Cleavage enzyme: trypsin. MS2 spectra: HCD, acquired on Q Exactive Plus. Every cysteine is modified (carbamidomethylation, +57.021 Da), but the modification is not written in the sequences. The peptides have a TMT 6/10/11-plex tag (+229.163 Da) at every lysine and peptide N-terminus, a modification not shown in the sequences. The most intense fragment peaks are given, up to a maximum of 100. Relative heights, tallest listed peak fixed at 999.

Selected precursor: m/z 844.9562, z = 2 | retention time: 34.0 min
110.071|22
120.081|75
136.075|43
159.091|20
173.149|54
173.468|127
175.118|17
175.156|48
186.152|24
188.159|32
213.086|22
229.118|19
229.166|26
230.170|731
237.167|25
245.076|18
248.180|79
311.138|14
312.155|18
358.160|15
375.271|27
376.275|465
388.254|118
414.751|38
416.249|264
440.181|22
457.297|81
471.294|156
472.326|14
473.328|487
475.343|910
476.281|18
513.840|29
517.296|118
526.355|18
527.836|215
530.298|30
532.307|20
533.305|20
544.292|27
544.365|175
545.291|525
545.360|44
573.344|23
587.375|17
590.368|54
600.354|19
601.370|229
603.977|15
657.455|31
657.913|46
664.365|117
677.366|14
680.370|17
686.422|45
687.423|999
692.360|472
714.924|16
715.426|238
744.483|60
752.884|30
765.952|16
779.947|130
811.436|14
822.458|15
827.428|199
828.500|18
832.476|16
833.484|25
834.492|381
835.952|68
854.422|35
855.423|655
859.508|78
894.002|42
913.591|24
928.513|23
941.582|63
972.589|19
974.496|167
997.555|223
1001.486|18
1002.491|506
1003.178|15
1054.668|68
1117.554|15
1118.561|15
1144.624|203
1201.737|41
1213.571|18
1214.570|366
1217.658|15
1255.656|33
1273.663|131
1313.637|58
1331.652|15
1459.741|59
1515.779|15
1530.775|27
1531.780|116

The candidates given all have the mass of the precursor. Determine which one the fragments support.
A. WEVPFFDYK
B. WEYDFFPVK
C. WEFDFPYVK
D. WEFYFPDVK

D. Matched b and y fragment ions: 6 for A, 8 for B, 10 for C and 15 for D.

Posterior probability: 99%
Fragment matches:
- 120.08: Imm-F
- 136.08: Imm-Y
- 159.09: Imm-W
- 213.09: int. PD
- 230.17: cleaved tag
- 311.14: int. FY
- 312.16: int. PDV
- 376.28: y1
- 388.25: a1
- 416.25: b1
- 440.18: int. EFY
- 475.34: y2
- 517.30: a2
- 545.29: b2
- 573.34: y3-NH3
- 590.37: y3
- 664.37: a3
- 687.42: y4
- 692.36: b3
- 827.43: a4
- 834.49: y5
- 835.95: precursor-H2O++
- 855.42: b4
- 974.50: a5
- 997.56: y6
- 1002.49: b5
- 1144.62: y7
- 1214.57: b7
- 1255.66: y8-H2O
- 1273.66: y8
- 1313.64: b8